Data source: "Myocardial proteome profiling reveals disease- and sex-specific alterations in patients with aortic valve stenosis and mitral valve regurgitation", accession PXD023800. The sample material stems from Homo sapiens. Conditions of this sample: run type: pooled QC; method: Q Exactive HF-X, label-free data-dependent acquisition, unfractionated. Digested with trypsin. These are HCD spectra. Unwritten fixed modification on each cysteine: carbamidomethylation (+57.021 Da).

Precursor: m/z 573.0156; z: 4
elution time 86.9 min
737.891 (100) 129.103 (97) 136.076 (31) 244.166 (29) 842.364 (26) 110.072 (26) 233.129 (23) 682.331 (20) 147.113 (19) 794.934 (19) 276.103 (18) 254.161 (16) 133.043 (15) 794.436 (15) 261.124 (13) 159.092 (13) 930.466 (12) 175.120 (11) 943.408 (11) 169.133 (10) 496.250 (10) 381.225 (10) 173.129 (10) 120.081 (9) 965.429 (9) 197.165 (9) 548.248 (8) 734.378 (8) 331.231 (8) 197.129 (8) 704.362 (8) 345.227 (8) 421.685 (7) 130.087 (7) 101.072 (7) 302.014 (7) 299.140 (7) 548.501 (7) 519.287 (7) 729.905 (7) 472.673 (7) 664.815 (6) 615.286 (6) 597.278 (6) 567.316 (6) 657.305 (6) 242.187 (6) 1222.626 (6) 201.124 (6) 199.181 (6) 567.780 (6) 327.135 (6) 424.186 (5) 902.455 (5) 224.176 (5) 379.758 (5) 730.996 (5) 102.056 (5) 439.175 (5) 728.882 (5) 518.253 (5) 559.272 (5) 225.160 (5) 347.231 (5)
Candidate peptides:
1) VPYYINHETQTTCWDHPK	confident, 99%
Formula: C103H145N27O31S
Calculated monoisotopic mass: 2288.0321 Da
Precursor mass error: +0.5 ppm
Bonds covered: 11 of 17
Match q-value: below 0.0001
Organism: Homo sapiens
Peak labels:
- y1 +K, 147.11
- y2 +P, 244.17
- y3 +H, 381.23
- y4 +D, 496.25
- y5 +W, 682.33
- y6 +C, 842.36
- y6 2+, 421.69
- y7 +T, 943.41
- y15 2+, 965.43
- y17 4+ +PY, 548.25
- b2 +VP, 197.13
- b9 2+, 559.27
- y1-H2O, 129.10
- y1-NH3, 130.09
- b11-H2O 2+, 664.82
- a2, 169.13
- int(PYY), 424.19
- int(WDH), 439.18
- immonium Q, 101.07
- immonium E, 102.06
- immonium H, 110.07
- immonium C(cam), 133.04
- immonium Y, 136.08
- immonium W, 159.09
- y17 4+ isotope, 548.50